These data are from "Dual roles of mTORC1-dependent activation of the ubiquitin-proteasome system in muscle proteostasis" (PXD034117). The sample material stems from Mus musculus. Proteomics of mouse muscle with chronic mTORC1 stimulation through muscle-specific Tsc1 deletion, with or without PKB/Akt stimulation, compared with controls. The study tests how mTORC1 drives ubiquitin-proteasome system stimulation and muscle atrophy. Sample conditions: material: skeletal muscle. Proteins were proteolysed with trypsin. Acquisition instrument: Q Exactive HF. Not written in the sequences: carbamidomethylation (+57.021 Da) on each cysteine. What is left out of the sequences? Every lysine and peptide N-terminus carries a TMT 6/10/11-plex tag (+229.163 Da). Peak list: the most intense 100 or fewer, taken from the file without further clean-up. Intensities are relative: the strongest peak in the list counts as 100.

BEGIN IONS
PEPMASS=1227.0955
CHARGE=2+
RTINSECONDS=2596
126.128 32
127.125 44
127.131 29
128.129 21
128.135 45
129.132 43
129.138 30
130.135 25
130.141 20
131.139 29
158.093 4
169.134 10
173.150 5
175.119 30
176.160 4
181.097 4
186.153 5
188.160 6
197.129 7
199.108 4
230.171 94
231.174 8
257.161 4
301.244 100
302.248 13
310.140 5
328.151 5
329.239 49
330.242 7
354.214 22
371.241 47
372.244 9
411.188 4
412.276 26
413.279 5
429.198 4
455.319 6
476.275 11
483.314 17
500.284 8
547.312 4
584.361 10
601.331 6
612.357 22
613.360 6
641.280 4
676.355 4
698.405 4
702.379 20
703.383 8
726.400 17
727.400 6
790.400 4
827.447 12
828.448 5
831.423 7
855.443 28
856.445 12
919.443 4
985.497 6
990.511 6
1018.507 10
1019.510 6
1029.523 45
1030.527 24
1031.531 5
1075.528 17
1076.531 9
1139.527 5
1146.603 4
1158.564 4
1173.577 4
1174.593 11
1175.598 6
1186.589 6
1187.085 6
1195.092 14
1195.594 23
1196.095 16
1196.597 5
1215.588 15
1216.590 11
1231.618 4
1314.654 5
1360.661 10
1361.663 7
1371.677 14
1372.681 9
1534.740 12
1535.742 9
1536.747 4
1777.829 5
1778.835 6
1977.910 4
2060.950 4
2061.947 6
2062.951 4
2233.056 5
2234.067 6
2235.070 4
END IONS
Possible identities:
  VM(ox)AENEYGVGEPTETTEPVR, probability 99%
Theoretical neutral mass: 2452.1631 Da; Mass error: +5.4 ppm; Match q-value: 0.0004; From protein: Titin (Ttn, A2ASS6); Position in protein: 22730-22749; Precursor neutral mass: 2452.176 Da; Stretches of unproven order: P12-T13, P18-V19
Identified fragments: 126.128 = tag reporter | 127.125 = tag reporter | 127.131 = tag reporter | 128.129 = tag reporter | 128.135 = tag reporter | 129.132 = tag reporter | 129.138 = tag reporter | 130.135 = tag reporter | 130.141 = tag reporter | 131.139 = tag reporter | 158.093 = y1-NH3 | 169.134 = internal-PV-CO | 175.119 = y1 | 181.097 = internal-PT-H2O | 197.129 = internal-PV | 199.108 = internal-PT | 230.171 = intact tag | 231.174 = intact tag iso1 | 257.161 = y2-NH3 | 301.244 = a1 | 302.248 = a1 iso1 | 310.140 = internal-EPT-H2O | 328.151 = internal-EPT | 329.239 = b1 | 330.242 = b1 iso1 | 354.214 = y3-NH3 | 371.241 = y3 | 372.244 = y3 iso1 | 412.276 = b2-CH4SO | 413.279 = b2-CH4SO iso1 | 429.198 = internal-PTET | 476.275 = b2 | 483.314 = b3-CH4SO | 500.284 = y4 | 547.312 = b3 | 601.331 = y5 | 612.357 = b4-CH4SO | 613.360 = b4-CH4SO iso1 | 676.355 = b4 | 702.379 = y6 | 703.383 = y6 iso1 | 726.400 = b5-CH4SO | 727.400 = b5-CH4SO iso1 | 790.400 = b5 | 831.423 = y7 | 855.443 = b6-CH4SO | 856.445 = b6-CH4SO iso1 | 919.443 = b6 | 1018.507 = b7-CH4SO | 1019.510 = b7-CH4SO iso1 | 1029.523 = y9 | 1030.527 = y9 iso1 | 1031.531 = y9 iso2 | 1075.528 = b8-CH4SO | 1076.531 = b8-CH4SO iso1 | 1139.527 = b8 | 1158.564 = y10 | 1174.593 = b9-CH4SO | 1175.598 = b9-CH4SO iso1 | 1195.092 = parent-CH4SO^2+ | 1195.594 = parent-CH4SO^2+ iso1 | 1196.095 = parent-CH4SO^2+ iso2 | 1196.597 = parent-CH4SO^2+ iso3 | 1215.588 = y11 | 1216.590 = y11 iso1 | 1231.618 = b10-CH4SO | 1314.654 = y12 | 1360.661 = b11-CH4SO | 1361.663 = b11-CH4SO iso1 | 1371.677 = y13 | 1372.681 = y13 iso1 | 1534.740 = y14 | 1535.742 = y14 iso1 | 1536.747 = y14 iso2 | 1777.829 = y16 | 1778.835 = y16 iso1 | 1977.910 = y18 | 2060.950 = y19-CH4SO | 2061.947 = y19-CH4SO iso1 | 2062.951 = y19-CH4SO iso2